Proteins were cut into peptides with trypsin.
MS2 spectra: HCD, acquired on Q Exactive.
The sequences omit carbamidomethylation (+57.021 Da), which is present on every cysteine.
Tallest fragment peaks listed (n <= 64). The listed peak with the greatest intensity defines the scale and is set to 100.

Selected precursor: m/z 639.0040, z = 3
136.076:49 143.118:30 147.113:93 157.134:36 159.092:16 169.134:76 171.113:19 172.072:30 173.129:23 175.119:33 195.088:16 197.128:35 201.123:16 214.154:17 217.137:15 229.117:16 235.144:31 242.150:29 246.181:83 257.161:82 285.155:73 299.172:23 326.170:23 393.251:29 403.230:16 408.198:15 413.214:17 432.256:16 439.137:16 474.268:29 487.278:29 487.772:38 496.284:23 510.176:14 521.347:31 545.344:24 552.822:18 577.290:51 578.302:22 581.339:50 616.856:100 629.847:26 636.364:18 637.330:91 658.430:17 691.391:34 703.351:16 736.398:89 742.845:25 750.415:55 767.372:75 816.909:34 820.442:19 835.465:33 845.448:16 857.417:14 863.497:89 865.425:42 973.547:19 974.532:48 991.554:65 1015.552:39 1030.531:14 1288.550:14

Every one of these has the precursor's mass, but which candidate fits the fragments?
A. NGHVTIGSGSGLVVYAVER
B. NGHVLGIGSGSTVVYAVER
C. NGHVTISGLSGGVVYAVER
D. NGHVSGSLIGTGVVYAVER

Select B (NGHVLGIGSGSTVVYAVER).

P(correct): 99%
Peak assignments:
y1	175.12
y3	403.23
y4	474.27
y5	637.33
y6	736.40
y7	835.47
b2	172.07
b4	408.20
b6	578.30
b7	691.39
imm Y	136.08